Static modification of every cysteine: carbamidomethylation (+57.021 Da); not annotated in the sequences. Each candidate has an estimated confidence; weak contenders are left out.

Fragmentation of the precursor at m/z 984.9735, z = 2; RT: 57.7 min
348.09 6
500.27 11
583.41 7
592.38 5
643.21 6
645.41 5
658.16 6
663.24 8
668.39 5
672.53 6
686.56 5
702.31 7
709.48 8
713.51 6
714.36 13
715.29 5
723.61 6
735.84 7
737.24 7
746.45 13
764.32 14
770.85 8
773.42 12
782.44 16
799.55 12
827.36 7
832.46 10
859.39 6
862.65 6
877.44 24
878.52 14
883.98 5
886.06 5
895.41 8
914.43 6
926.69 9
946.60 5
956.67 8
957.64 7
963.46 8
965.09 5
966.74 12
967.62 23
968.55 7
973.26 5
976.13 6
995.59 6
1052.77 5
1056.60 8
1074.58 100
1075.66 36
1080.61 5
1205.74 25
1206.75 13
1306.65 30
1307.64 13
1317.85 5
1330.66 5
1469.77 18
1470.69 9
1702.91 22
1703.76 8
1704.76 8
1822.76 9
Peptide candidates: {"SDILAYTMPGFATTDHTK": "confident, 99%"}
Theoretical neutral mass: 1967.9299 Da; Mass error: +1.3 ppm; Explained intensity: 56%; Backbone bonds with an ion: 9 of 17; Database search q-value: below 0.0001; From protein: Glutamine-dependent NAD(+) synthetase (nadE, A0A9X5LTA4); Stretches of unproven order: S1-D2, A5-Y6, P9-F11, T13-T17
Marked peaks:
  702.31 y6
  773.42 y7
  1074.58 y10
  1205.74 y11
  1306.65 y12
  770.85 y14++
  827.36 y15++
  883.98 y16++
  663.24 b6
  764.32 b7
  895.41 b8
  1822.76 b17
  583.41 y5-H2O
  1056.60 y10-H2O
  645.41 b6-H2O
  746.45 b7-H2O
  877.44 b8-H2O
  500.27 y4 or b5
  1469.77 b14 or y13
  976.13 prec-H2O++
  878.52 b8-H2O 13C
  1075.66 y10 13C
  1206.75 y11 13C
  1307.64 y12 13C

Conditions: The sample material stems from Cutibacterium granulosum DSM 20700. Digestion: trypsin. The instrument in this experiment was Orbitrap Fusion Lumos; ions were fragmented by CID. Low-resolution MS/MS; allow 0.5 m/z on fragment masses.